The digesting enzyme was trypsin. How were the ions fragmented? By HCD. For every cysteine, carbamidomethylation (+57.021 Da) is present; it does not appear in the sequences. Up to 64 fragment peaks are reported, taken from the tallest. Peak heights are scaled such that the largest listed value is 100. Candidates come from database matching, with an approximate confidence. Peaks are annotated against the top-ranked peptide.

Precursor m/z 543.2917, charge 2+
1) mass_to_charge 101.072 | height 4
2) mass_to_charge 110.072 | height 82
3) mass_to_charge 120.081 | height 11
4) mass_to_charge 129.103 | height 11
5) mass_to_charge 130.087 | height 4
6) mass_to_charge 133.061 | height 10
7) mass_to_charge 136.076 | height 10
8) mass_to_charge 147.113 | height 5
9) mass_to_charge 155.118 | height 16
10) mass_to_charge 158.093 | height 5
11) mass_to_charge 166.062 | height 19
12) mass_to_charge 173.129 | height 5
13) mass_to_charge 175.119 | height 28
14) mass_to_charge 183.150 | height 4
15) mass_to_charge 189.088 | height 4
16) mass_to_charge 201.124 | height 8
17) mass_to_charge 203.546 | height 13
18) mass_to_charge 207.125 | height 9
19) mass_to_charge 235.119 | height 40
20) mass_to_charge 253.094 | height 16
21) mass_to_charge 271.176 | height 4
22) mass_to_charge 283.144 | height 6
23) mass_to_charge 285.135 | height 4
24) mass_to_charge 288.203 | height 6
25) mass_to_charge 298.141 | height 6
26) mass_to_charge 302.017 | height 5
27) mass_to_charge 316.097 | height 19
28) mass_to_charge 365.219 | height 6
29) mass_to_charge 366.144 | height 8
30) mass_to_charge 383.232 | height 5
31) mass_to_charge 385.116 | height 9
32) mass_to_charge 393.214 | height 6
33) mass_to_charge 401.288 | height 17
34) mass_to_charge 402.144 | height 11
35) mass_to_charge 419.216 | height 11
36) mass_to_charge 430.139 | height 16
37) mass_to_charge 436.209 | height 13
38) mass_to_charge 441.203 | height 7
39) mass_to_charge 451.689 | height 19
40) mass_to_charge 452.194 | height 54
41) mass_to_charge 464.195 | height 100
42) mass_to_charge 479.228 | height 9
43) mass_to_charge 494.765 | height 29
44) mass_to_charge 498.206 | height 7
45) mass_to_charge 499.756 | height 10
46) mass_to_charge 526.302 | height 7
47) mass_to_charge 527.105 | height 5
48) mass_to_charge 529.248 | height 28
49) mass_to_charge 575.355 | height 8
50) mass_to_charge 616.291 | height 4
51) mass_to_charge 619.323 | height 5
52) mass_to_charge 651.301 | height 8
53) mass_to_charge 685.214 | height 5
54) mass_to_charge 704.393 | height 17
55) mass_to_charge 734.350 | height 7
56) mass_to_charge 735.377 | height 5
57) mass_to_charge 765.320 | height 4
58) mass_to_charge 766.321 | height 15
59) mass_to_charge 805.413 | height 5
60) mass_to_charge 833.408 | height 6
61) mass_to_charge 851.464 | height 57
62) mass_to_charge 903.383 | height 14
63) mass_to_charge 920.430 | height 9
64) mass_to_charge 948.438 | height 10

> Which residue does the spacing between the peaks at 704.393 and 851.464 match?
The interval measures 147.071 and matches phenylalanine (F), residue mass 147.068.

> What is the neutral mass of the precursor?
1084.569 Da, calculated as (m/z − 1.00728) × 2.

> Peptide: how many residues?
Residues: 9.

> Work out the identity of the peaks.
175.119 [y1] | 288.203 [y2] | 575.355 [y5] | 704.393 [y6] | 851.464 [y7] | 494.765 [y8 2+] | 235.119 [b2] | 158.093 [y1-NH3] | 271.176 [y2-NH3] | 207.125 [a2] | 110.072 [H immonium] | 120.081 [F immonium]

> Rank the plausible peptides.
PHFELSSLR
Posterior probability: 99%
Other possibilities: none in contention

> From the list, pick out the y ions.
y1, y2, y5, y6, y7 and y8.

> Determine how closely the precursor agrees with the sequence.
m/z (calc) = 543.2905; error = +2.1 ppm.